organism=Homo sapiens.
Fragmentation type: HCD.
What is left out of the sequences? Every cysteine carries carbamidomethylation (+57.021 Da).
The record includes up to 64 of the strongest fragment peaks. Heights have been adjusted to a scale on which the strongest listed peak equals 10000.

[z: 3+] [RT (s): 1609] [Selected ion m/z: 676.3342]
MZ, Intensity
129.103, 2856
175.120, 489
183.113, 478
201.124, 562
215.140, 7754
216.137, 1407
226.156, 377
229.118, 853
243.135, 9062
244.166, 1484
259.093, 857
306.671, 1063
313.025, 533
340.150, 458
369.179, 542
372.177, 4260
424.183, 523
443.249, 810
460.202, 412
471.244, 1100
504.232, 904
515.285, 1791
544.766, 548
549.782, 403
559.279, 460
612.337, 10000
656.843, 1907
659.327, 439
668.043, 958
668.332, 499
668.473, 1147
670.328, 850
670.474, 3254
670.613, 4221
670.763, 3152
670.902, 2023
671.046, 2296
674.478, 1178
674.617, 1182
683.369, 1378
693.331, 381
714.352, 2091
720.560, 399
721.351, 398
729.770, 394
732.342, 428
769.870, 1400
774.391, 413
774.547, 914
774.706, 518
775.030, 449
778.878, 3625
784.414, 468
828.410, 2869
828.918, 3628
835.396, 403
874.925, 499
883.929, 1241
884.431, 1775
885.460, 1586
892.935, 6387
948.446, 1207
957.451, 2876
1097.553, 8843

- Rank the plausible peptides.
  IEEVEDSKPDTTAPPSSPK
Est. probability: 99%
Competing matches: none in contention

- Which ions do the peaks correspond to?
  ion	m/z
y2	244.166
y5	515.285
y6	612.337
y6++	306.671
y7	683.369
y8	784.414
y9	885.460
y11	1097.553
y13++	656.843
y14++	714.352
y15++	778.878
y16++	828.410
y17++	892.935
y18++	957.451
b2	243.135
b3	372.177
b4	471.244
y1-H2O	129.103
y2-H2O	226.156
y15-H2O++	769.870
y17-H2O++	883.929
y17-NH3++	884.431
y18-H2O++	948.446
a2	215.140
a4	443.249
precursor-H2O+++	670.328
int. EV-CO	201.124
int. EV	229.118
int. EE	259.093
int. PPSS	369.179
int. EDSK	460.202
y16++ M+1	828.918

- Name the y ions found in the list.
  y2, y5, y6, y7, y8, y9, y11, y13, y14, y15, y16, y17 and y18.

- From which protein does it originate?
  Calnexin (CANX, P27824), residues 39 to 57.

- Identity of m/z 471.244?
  The signal at m/z 471.244 is annotated b4: the first 4 residues (IEEV), charge 1+.